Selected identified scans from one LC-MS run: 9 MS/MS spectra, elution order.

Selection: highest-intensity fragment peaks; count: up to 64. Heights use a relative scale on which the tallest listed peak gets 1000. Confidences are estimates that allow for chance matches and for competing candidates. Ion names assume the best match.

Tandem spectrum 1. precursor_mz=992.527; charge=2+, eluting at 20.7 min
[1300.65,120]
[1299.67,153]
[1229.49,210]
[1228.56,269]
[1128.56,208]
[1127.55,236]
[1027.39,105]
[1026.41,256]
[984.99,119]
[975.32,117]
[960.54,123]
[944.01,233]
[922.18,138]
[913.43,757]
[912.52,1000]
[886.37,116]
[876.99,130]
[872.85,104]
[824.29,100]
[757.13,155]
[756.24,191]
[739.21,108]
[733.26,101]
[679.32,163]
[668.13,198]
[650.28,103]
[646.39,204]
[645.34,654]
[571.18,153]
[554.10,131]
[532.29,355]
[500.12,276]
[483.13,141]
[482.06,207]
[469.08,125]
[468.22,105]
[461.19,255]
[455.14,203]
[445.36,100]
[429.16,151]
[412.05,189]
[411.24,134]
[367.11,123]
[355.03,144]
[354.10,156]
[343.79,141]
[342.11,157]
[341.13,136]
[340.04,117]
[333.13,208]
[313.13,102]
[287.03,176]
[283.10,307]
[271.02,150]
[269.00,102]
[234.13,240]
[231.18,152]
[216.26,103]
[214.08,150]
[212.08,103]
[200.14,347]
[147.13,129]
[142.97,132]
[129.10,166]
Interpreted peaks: y9 912.52, y6 645.34, y5 532.29, b6 500.12, y12 1228.56, y10 1026.41, y4 461.19, y2 234.13, y11 1127.55, y12 iso1 1229.49, y11 iso1 1128.56, y3 333.13, b6-H2O 482.06, y6 iso1 646.39, b8-NH3 668.13, b9 756.24, b5-NH3 412.05, y1-H2O 129.10, b4 342.11, y13 1299.67, b7 571.18, b5 429.16, b3 214.08, b2 142.97, b7-NH3 554.10, y1 147.13, y13 iso1 1300.65, b9-NH3 739.21, y10 iso1 1027.39, y13++ 650.28
Best hit: AAAQSAANATTNPGILAQVSK
Assignment confidence: near certain
Other possibilities: nothing close
Backbone bonds with an ion: 17 of 20

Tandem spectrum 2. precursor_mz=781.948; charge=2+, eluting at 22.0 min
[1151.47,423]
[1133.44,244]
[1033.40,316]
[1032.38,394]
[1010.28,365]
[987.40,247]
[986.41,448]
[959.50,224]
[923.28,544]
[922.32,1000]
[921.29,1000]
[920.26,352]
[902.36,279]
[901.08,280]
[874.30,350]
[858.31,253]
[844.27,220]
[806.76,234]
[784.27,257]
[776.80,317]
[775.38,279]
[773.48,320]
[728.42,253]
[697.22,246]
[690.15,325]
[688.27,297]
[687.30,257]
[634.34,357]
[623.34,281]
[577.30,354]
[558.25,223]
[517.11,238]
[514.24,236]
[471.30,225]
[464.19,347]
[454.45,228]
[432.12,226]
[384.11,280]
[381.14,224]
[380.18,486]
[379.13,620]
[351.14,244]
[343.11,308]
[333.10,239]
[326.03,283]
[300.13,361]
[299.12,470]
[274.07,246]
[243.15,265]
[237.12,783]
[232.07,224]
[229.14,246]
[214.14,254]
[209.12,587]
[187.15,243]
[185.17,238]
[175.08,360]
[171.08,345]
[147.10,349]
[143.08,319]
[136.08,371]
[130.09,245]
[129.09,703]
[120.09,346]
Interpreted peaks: b2 237.12, y1-H2O 129.09, a2 209.12, y10 986.41, b10 1032.38, b6 634.34, b5 577.30, y1 147.10, b4 464.19, b10 iso1 1033.40, b7-NH3 688.27, y2-NH3 243.15, b7-H2O 687.30, y8 858.31, y10 iso1 987.40, b3 351.14, b3-H2O 333.10, y5-NH3 514.24, y4 432.12
Best hit: HVNLLGAPETVATIK
Assignment confidence: near certain
Other possibilities: nothing close
Backbone bonds with an ion: 9 of 14

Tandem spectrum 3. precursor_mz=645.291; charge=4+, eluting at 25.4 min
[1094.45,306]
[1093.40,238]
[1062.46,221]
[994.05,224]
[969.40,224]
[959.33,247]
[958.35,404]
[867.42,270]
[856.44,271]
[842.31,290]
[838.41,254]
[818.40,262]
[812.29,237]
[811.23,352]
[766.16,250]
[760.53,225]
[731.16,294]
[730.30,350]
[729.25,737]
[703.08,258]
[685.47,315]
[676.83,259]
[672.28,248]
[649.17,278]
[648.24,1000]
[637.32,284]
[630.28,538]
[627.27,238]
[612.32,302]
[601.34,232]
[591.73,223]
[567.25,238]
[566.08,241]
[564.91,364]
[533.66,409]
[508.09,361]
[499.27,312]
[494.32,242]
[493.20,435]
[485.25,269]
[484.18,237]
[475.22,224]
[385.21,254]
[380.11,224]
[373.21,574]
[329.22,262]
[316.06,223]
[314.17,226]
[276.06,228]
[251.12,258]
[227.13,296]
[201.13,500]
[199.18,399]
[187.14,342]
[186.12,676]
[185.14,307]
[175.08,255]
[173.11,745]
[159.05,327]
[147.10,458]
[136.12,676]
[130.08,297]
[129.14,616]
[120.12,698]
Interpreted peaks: immonium F 120.12, immonium Y 136.12, a2 186.12, y1-H2O 129.14, y1 147.10, y13+++ 533.66, y3++ 199.18, b10++ 612.32, y14++ 856.44, b7 867.42, b11-H2O++ 676.83, y16++ 994.05
Best hit: NVSC[+57.0215]MDC[+57.0215]LKDFYGEEYVAHIK
Assignment confidence: near certain
Other possibilities: nothing close
Backbone bonds with an ion: 6 of 20

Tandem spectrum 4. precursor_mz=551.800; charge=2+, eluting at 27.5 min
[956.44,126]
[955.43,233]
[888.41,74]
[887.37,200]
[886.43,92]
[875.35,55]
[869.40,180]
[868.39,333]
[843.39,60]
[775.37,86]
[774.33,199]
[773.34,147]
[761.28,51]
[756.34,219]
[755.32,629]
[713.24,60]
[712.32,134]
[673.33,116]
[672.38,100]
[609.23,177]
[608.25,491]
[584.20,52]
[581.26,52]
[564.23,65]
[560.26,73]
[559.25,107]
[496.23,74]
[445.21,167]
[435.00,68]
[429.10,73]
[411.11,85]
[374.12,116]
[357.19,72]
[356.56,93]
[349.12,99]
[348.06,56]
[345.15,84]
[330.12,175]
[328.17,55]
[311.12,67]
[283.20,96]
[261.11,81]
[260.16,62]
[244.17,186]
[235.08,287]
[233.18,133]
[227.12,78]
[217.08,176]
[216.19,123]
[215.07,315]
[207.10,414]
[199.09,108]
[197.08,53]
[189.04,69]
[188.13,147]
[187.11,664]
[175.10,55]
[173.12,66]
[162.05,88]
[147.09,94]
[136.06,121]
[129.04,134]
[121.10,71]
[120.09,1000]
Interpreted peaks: y6 755.32, y5 608.25, a2 207.10, y7 868.39, b2 235.08, y8 955.43, y6 iso1 756.34, y7 iso1 869.40, y5 iso1 609.23, b2-H2O 217.08, b3-H2O 330.12, y4 445.21, y1-H2O 129.04, immonium Y 136.06, y3 374.12, y1 147.09, y3-NH3 357.19, y2 260.16, b7 843.39, b3 348.06
Best hit: FSLFYANLK
Assignment confidence: near certain
Other possibilities: nothing close
Backbone bonds with an ion: 8 of 8

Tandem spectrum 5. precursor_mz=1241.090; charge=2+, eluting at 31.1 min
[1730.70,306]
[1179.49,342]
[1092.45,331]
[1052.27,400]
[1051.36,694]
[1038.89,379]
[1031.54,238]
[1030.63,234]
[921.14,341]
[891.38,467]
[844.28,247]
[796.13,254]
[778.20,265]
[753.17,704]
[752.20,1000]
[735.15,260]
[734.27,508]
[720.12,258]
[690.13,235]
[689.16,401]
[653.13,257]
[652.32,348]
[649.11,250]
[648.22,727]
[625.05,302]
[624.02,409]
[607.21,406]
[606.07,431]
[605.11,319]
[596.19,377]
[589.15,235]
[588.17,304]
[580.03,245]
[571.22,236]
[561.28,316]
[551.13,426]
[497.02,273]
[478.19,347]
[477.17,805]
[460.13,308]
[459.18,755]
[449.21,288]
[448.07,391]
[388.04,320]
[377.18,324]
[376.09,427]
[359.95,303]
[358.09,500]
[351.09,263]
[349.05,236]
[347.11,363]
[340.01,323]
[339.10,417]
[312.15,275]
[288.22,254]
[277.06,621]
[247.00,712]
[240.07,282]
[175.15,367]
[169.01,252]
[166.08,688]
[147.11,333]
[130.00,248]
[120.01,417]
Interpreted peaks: b6 752.20, b4 477.17, b4-H2O 459.18, y6 648.22, b2 247.00, y10 1051.36, b6-H2O 734.27, b3-H2O 358.09, y9 891.38, b5-H2O 606.07, b3 376.09, immonium F 120.01, y10 iso1 1052.27, y4 448.07, a5 596.19, y1 175.15, y3 347.11, b4 iso1 478.19, y11 1179.49, y5 561.28, b4-H2O iso1 460.13, y6 iso1 649.11
Best hit: VM[+15.9949]ETFQPAAVVLQC[+57.0215]GADSLTGDR
Assignment confidence: near certain
Other possibilities: nothing close
Backbone bonds with an ion: 12 of 22

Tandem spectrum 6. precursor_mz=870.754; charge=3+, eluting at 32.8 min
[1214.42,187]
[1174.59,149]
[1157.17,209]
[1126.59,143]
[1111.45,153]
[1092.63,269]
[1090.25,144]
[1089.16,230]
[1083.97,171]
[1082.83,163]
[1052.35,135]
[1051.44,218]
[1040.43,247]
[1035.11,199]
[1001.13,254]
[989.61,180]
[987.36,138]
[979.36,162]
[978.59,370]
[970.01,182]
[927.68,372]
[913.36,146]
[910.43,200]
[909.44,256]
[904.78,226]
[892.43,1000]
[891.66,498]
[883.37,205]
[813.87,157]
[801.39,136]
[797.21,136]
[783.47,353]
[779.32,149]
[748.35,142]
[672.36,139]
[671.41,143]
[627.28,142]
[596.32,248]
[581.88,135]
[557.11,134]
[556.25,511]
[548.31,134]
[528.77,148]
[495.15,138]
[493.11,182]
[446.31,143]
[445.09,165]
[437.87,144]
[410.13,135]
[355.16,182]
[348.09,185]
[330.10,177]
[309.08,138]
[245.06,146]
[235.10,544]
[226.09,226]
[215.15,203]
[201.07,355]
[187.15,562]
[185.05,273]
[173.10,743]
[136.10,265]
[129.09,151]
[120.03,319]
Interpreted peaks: y16++ 892.43, a2 235.10, y10++ 556.25, y17++ 927.68, y2-NH3 201.07, y21+++ 783.47, immonium F 120.03, immonium Y 136.10, y8 909.44, y18++ 1001.13, y5 596.32, y9 1040.43, y3 355.16, y19++ 1082.83, y10 1111.45, y1-H2O 129.09, y14++ 779.32, y21++ 1174.59, b2-H2O 245.06
Best hit: DFPSYFAPQTIMTAMGQQQLHAK
Assignment confidence: near certain
Other possibilities: nothing close
Backbone bonds with an ion: 11 of 22

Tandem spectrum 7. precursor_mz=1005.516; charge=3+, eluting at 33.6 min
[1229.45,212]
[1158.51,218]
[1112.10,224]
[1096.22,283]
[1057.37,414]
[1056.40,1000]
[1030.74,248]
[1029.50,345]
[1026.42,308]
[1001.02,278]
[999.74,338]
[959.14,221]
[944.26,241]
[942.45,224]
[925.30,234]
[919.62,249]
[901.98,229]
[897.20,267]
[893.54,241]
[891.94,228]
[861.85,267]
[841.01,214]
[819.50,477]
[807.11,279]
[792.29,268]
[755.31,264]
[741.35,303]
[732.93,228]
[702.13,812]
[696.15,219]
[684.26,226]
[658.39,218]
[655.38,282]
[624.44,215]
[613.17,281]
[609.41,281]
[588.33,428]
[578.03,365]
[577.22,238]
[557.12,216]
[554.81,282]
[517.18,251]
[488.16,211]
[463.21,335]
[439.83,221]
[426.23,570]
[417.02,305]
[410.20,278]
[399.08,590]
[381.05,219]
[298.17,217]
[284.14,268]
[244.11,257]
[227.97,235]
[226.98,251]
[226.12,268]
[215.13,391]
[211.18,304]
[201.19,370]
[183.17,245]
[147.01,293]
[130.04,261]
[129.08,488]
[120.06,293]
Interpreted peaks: b10 1056.40, y1-H2O 129.08, b10 iso1 1057.37, parent-H2O+++ 999.74, b9++ 463.21, b14++ 741.35, y1 147.01, b6 655.38, b15++ 807.11, y6 792.29, b3-NH3 284.14, b11++ 577.22, b9 925.30, b21++ 1112.10, y10-H2O 1158.51
Best hit: KATLQIGNVMPLSQMPEGTIIC[+57.0215]NLEEK
Assignment confidence: very likely
Other possibilities: nothing close
Backbone bonds with an ion: 8 of 26

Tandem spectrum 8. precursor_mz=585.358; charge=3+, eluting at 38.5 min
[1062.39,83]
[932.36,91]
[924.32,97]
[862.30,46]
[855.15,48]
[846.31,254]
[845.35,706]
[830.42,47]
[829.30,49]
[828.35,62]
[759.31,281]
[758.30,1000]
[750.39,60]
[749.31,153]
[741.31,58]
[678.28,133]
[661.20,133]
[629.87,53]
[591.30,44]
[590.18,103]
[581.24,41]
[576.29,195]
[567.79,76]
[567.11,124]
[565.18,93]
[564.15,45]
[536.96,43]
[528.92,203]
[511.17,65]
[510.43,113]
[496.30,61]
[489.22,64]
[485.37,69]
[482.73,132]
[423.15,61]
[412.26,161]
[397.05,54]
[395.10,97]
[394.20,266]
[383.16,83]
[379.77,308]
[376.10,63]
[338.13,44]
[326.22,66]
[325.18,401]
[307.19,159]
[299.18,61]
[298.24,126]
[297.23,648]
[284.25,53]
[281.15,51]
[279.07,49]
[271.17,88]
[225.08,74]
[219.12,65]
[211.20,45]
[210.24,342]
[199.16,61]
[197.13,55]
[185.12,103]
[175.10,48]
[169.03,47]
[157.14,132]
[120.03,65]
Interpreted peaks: y7-NH3 845.35, b6++ 297.23, y7-NH3 iso1 846.31, y6 749.31, y5 678.28, y5-NH3 661.20, a2 or y1-H2O 157.14, b2 185.12, y4 565.18, b4 383.16, y9 1062.39, y3++ 219.12, y6 iso1 750.39, y11++ 629.87, b3 284.25, y1 175.10, y7 862.30, y2 338.13, y10++ 581.24
Best hit: ALVVLPVAELALQVYR
Assignment confidence: near certain
Other possibilities: nothing close
Backbone bonds with an ion: 13 of 15

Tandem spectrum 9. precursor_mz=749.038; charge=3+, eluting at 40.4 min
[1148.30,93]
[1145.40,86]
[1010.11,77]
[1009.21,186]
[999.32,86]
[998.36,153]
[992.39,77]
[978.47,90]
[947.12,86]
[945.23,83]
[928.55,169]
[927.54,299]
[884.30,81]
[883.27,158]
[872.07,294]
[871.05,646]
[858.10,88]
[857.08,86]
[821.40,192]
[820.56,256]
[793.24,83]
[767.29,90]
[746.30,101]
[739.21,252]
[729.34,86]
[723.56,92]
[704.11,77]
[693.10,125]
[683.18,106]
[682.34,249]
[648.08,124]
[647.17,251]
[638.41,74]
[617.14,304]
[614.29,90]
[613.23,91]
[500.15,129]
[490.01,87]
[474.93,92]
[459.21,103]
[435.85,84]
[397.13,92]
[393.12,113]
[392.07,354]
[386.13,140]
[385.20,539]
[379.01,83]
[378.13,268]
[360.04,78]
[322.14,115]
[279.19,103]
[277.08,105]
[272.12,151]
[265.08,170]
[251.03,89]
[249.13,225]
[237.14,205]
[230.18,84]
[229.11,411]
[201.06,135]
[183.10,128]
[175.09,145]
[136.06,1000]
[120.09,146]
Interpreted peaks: immonium Y 136.06, y14++ 871.05, y3 385.20, b2 229.11, b3 392.07, y10++ 617.14, y15++ 927.54, y13++ 820.56, y12++ 739.21, y5 647.17, y16++ 1009.21, y7 883.27, y8 998.36, y2 272.12, immonium F 120.09, y1 175.09, y3 iso1 386.13, a2 201.06, y4 500.15, y5 iso1 648.08, b3 iso1 393.12, y6 746.30, b16-H2O++ 978.47, y9 1145.40, y8 iso1 999.32, y6-NH3 729.34, y7 iso1 884.30
Best hit: LDYITYLMSFDHVFDIPR
Assignment confidence: near certain
Other possibilities: nothing close
Backbone bonds with an ion: 15 of 17

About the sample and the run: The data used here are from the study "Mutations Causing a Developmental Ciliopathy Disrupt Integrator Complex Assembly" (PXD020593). The study covers Drosophila melanogaster and Homo sapiens. Cleavage enzyme: trypsin. The spectra were recorded on Orbitrap Fusion. Low-resolution MS/MS; allow 0.5 m/z on fragment masses.